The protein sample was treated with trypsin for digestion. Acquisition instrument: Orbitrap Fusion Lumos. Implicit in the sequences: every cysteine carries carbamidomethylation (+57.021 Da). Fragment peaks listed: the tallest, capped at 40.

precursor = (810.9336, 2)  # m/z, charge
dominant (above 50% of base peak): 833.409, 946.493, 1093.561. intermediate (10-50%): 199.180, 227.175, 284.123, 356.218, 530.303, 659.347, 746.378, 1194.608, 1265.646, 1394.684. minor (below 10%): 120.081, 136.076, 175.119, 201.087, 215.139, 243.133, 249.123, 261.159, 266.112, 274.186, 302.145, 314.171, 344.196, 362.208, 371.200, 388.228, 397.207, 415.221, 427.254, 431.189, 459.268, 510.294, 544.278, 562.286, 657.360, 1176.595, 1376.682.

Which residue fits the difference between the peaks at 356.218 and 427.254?
Between the peaks lies a gap of 71.036, matching alanine (A), for which the residue mass is 71.037.

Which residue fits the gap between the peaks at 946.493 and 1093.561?
Delta = 147.068; match: phenylalanine (F) (residue mass 147.068).

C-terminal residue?
That is arginine (R).

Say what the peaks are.
175.119 = y(1); 274.186 = y(2); 388.228 = y(3); 459.268 = y(4); 530.303 = y(5); 659.347 = y(6); 746.378 = y(7); 833.409 = y(8); 946.493 = y(9); 1093.561 = y(10); 1194.608 = y(11); 1265.646 = y(12); 1394.684 = y(13); 227.175 = b(2); 356.218 = b(3); 427.254 = b(4); 371.200 = y(3)-NH3; 1176.595 = y(11)-H2O; 1376.682 = y(13)-H2O; 510.294 = b(5)-H2O; 657.360 = b(6)-H2O; 199.180 = a(2); 201.087 = internal-EA; 215.139 = internal-LE-CO; 243.133 = internal-LE; 249.123 = internal-TF; 261.159 = internal-FL; 314.171 = internal-LEA; 344.196 = internal-TFL-H2O; 362.208 = internal-TFL; 120.081 = Imm-F

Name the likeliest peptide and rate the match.
LLEATFLSSEAANVR [near certain, 99%]

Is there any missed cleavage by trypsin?
Missed sites: 0.

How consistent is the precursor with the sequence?
The computed m/z is 810.9332; the error is therefore +0.5 ppm.

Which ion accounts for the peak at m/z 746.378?
m/z 746.378 = y(7); the last 7 residues (SEAANVR), charge 1+.

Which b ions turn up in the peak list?
b2, b3 and b4.